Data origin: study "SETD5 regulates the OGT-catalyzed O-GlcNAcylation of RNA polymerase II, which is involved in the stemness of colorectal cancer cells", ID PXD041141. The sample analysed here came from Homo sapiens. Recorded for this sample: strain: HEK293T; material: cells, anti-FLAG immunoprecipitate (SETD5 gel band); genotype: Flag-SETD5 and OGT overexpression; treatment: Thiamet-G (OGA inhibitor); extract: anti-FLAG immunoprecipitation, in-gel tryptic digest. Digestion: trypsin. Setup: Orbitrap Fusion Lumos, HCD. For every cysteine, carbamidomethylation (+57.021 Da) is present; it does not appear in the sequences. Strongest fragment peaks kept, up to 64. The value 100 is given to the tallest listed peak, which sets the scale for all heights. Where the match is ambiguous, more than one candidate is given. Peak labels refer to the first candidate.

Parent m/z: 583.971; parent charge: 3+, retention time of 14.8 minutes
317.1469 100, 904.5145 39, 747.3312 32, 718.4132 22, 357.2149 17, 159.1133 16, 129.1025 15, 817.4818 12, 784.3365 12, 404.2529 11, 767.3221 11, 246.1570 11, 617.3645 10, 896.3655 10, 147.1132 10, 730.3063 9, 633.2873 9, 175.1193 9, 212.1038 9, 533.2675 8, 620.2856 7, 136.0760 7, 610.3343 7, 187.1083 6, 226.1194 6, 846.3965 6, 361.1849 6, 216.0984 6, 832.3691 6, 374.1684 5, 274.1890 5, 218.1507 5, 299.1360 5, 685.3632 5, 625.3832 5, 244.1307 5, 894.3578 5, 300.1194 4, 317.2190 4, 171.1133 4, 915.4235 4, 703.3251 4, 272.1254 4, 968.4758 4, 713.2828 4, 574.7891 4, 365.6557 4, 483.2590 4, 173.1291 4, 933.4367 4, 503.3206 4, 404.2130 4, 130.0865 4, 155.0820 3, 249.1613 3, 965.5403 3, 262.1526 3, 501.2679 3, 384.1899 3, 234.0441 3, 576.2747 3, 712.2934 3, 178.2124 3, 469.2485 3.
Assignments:
mz,ion
147.11,y1 +K
218.15,y2 +A
317.22,y3 +V
159.11,y3²⁺
404.25,y4 +S
503.32,y5 +V
617.36,y6 +N
718.41,y7 +T
817.48,y8 +V
904.51,y9 +S
404.21,b4
633.29,b6 +DN
317.15,b6²⁺
747.33,b7 +N
374.17,b7²⁺
846.40,b8 +V
933.44,b9 +S
129.10,y1-H2O
130.09,y1-NH3
730.31,b7-NH3
365.66,b7-NH3²⁺
915.42,b9-H2O
171.11,int VA
187.11,int VS
216.10,int TN
357.21,int VSVA
Plausible peptides:
  KTSSDNNVSVTNVSVAK, 0.99
Monoisotopic mass: 1748.8905 Da; Protein: RecQ-like DNA helicase BLM (BLM, P54132); Residues: 40-56; Protein's organism: Homo sapiens; Observed mass: 1748.891 Da; Stretches of unproven order: K1-S4, D5-N6